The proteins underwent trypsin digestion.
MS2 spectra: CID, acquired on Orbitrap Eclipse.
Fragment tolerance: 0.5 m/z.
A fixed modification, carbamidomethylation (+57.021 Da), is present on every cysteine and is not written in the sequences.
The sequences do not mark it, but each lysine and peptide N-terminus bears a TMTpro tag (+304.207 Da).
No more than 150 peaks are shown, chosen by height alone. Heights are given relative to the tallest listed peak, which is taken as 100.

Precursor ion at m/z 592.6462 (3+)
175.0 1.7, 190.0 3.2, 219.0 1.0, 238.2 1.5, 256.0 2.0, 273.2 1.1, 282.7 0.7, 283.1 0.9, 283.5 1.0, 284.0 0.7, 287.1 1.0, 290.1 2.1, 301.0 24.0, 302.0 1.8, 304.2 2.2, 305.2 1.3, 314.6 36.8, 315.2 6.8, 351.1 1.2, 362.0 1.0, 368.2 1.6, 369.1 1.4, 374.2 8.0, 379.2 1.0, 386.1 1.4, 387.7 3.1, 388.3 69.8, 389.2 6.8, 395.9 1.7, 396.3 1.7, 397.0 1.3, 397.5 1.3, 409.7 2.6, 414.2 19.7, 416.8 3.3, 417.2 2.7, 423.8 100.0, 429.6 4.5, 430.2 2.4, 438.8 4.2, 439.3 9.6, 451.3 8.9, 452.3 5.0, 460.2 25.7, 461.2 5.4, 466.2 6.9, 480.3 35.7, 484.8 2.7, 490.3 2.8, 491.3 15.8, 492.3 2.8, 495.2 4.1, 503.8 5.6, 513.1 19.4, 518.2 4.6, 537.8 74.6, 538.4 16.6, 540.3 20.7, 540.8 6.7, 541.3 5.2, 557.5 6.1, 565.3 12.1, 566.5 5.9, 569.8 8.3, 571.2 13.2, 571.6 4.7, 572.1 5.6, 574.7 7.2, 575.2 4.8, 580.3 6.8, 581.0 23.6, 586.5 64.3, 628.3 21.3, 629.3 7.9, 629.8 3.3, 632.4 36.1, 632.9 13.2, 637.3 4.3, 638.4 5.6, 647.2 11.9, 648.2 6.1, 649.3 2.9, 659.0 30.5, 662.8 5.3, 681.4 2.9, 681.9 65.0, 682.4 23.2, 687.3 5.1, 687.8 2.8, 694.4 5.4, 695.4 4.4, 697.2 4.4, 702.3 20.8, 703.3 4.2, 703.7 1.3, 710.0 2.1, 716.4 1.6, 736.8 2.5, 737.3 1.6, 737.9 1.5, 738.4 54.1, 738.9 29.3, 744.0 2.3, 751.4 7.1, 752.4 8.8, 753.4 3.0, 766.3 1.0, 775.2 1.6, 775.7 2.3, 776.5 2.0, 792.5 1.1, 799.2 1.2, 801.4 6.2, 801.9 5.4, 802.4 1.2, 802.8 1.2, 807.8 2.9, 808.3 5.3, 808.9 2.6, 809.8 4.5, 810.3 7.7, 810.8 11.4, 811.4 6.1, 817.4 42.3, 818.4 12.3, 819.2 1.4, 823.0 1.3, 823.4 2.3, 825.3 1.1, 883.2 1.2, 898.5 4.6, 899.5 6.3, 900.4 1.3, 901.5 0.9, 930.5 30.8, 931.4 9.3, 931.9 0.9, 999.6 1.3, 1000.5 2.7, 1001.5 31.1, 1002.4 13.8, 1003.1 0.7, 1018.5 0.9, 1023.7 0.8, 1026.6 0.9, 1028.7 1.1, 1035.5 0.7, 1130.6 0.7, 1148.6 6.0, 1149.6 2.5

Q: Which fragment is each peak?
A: b5^2+ 423.8; b7^2+ 537.8; b4^2+ 388.3; parent-H2O^3+ 586.5; y7 817.4; b3^2+ 314.6; b6^2+ 480.3; y9 1001.5; y8 930.5; b9^2+ 659.0; y4 460.2; b3 628.3; y6 702.3; b2 491.3; y9 iso1 1002.4; y5-H2O 571.2; y7 iso1 818.4; y8 iso1 931.4; b3 iso1 629.3; y10^2+ 574.7; b12^2+ 801.4; y10 1148.6; y4 iso1 461.2; b10^2+ 687.3; y6 iso1 703.3; b2 iso1 492.3; y10 iso1 1149.6; b11^2+ 736.8; y2 304.2

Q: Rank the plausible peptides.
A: GEHFALDIEGVER - 99%